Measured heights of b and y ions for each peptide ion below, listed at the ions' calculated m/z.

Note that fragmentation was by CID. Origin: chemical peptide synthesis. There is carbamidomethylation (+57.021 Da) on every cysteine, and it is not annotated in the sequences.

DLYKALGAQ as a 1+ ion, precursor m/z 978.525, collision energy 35
Masse 392.182, Int. 7 [b3]
Masse 459.256, Int. 5 [y5]
Masse 520.277, Int. 9 [b4]
Masse 587.351, Int. 13 [y6]
Masse 591.314, Int. 29 [b5]
Masse 704.398, Int. 55 [b6]
Masse 750.414, Int. 12 [y7]
Masse 761.419, Int. 22 [b7]
Masse 832.456, Int. 100 [b8]
Masse 863.499, Int. 13 [y8]

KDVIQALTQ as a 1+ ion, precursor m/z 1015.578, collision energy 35
Masse 343.198, Int. 2 [b3]
Masse 456.282, Int. 5 [b4]
Masse 560.304, Int. 5 [y5]
Masse 584.340, Int. 12 [b5]
Masse 655.377, Int. 23 [b6]
Masse 673.388, Int. 2 [y6]
Masse 768.461, Int. 93 [b7]
Masse 772.456, Int. 1 [y7]
Masse 869.509, Int. 100 [b8]
Masse 887.483, Int. 3 [y8]

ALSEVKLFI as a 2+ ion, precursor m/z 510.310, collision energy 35
Masse 185.128, Int. 24 [b2]
Masse 272.160, Int. 4 [b3]
Masse 279.170, Int. 22 [y2]
Masse 392.254, Int. 2 [y3]
Masse 401.203, Int. 7 [b4]
Masse 418.250, Int. 24 [y7^2+]
Masse 444.763, Int. 17 [b8^2+]
Masse 474.792, Int. 4 [y8^2+]
Masse 500.271, Int. 17 [b5]
Masse 520.349, Int. 13 [y4]
Masse 619.418, Int. 20 [y5]
Masse 628.366, Int. 2 [b6]
Masse 741.451, Int. 28 [b7]
Masse 748.460, Int. 9 [y6]
Masse 835.492, Int. 100 [y7]
Masse 888.519, Int. 33 [b8]

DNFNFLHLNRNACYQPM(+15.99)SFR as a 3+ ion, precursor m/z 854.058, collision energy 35
Masse 377.146, Int. 6 [b3]
Masse 409.219, Int. 4 [y3]
Masse 491.188, Int. 4 [b4]
Masse 636.318, Int. 9 [b10^2+]
Masse 638.257, Int. 15 [b5]
Masse 645.274, Int. 2 [y10^2+]
Masse 653.308, Int. 31 [y5]
Masse 693.339, Int. 11 [b11^2+]
Masse 723.324, Int. 9 [y11^2+]
Masse 728.858, Int. 26 [b12^2+]
Masse 751.341, Int. 7 [b6]
Masse 780.346, Int. 46 [y12^2+]
Masse 781.366, Int. 22 [y6]
Masse 808.873, Int. 19 [b13^2+]
Masse 836.888, Int. 44 [y13^2+]
Masse 888.400, Int. 13 [b7]
Masse 890.405, Int. 11 [b14^2+]
Masse 905.417, Int. 100 [y14^2+]
Masse 944.429, Int. 22 [y7]
Masse 954.434, Int. 57 [b15^2+]
Masse 961.959, Int. 54 [y15^2+]
Masse 1001.484, Int. 15 [b8]
Masse 1002.960, Int. 9 [b16^2+]
Masse 1035.493, Int. 30 [y16^2+]
Masse 1076.478, Int. 6 [b17^2+]
Masse 1092.515, Int. 39 [y17^2+]
Masse 1104.460, Int. 11 [y8]
Masse 1115.527, Int. 2 [b9]
Masse 1166.049, Int. 11 [y18^2+]
Masse 1175.497, Int. 6 [y9]
Masse 1193.528, Int. 2 [b19^2+]
Masse 1289.540, Int. 2 [y10]

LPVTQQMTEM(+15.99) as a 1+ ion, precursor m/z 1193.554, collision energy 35
Masse 396.144, Int. 3 [y3]
Masse 411.260, Int. 2 [b4]
Masse 527.184, Int. 5 [y4]
Masse 539.319, Int. 16 [b5]
Masse 655.243, Int. 14 [y5]
Masse 667.377, Int. 40 [b6]
Masse 783.301, Int. 8 [y6]
Masse 798.418, Int. 43 [b7]
Masse 884.349, Int. 20 [y7]
Masse 899.466, Int. 22 [b8]
Masse 983.417, Int. 5 [y8]
Masse 1028.508, Int. 100 [b9]
Masse 1080.470, Int. 11 [y9]

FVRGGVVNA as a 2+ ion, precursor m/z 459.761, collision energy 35
Masse 204.098, Int. 33 [y2]
Masse 247.144, Int. 4 [b2]
Masse 303.166, Int. 12 [y3]
Masse 358.216, Int. 5 [b7^2+]
Masse 402.235, Int. 5 [y4]
Masse 403.245, Int. 7 [b3]
Masse 415.238, Int. 100 [b8^2+]
Masse 516.278, Int. 4 [y6]
Masse 517.288, Int. 3 [b5]
Masse 616.357, Int. 27 [b6]
Masse 672.379, Int. 12 [y7]
Masse 715.425, Int. 85 [b7]
Masse 829.468, Int. 2 [b8]